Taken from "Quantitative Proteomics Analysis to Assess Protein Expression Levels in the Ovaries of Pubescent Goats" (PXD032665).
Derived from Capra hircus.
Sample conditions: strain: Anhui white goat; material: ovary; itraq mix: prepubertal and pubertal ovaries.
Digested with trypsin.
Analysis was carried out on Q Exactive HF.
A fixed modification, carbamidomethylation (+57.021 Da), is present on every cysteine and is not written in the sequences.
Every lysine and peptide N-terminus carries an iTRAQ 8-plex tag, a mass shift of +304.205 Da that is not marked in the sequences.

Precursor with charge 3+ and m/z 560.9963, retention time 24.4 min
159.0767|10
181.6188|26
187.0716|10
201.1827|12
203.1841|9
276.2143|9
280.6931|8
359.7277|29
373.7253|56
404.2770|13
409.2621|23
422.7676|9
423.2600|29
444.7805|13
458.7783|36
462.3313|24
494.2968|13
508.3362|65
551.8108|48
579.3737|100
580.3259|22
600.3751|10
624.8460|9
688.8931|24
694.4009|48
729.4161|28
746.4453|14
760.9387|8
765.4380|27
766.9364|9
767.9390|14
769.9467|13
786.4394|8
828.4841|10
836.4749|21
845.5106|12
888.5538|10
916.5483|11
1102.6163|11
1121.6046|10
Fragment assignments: none made
Putative peptide: none found
Neutral mass: 1679.967 Da